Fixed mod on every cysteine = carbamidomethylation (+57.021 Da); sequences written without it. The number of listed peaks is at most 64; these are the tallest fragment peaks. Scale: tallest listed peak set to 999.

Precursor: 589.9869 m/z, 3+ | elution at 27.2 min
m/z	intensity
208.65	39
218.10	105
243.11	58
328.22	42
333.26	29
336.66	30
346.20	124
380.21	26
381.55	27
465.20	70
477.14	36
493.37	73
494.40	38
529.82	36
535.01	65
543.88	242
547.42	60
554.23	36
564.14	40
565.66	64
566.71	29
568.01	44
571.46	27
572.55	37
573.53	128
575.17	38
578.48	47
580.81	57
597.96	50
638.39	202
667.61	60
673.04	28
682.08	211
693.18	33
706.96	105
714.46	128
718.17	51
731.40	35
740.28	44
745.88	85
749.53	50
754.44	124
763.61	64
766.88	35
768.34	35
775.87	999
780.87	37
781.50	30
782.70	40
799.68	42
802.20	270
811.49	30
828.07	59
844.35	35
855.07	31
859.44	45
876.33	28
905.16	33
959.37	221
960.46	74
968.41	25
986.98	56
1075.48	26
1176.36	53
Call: AGNIHVPIGKVSFDDAK (firm, 99%)
Molecular formula: C79H126N22O24; Mass error: +4.1 ppm; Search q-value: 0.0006; Source protein: Large ribosomal subunit protein uL1 (rplA, A0A2T5IJB3); Observed mass: 1766.939 Da
Identified fragments:
208.65	39	unknown
218.10	105	y2
243.11	58	b3
328.22	42	unknown
333.26	29	y3
336.66	30	unknown
346.20	124	unknown
380.21	26	unknown
381.55	27	unknown
465.20	70	unknown
477.14	36	unknown
493.37	73	b5
494.40	38	unknown
529.82	36	unknown
535.01	65	unknown
543.88	242	b11 2+
547.42	60	unknown
554.23	36	unknown
564.14	40	unknown
565.66	64	unknown
566.71	29	unknown
568.01	44	unknown
571.46	27	unknown
572.55	37	unknown
573.53	128	unknown
575.17	38	unknown
578.48	47	unknown
580.81	57	unknown
597.96	50	unknown
638.39	202	y12 2+
667.61	60	unknown
673.04	28	unknown
682.08	211	y6
693.18	33	unknown
706.96	105	y13 2+
714.46	128	unknown
718.17	51	unknown
731.40	35	unknown
740.28	44	unknown
745.88	85	unknown
749.53	50	unknown
754.44	124	y14-H2O 2+
763.61	64	unknown
766.88	35	unknown
768.34	35	unknown
775.87	999	b15 2+
780.87	37	unknown
781.50	30	y7
782.70	40	unknown
799.68	42	unknown
802.20	270	b8 or b16-H2O 2+
811.49	30	unknown
828.07	59	unknown
844.35	35	unknown
855.07	31	unknown
859.44	45	b9
876.33	28	unknown
905.16	33	unknown
959.37	221	unknown
960.46	74	unknown
968.41	25	unknown
986.98	56	unknown
1075.48	26	unknown
1176.36	53	unknown

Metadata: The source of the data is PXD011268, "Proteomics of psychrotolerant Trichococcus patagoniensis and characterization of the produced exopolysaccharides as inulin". The sample was sourced from Trichococcus patagoniensis. Digestion was done with trypsin. The instrument in this experiment was LTQ Orbitrap; ions were fragmented by CID. The fragment scans are low resolution (about ±0.5 m/z).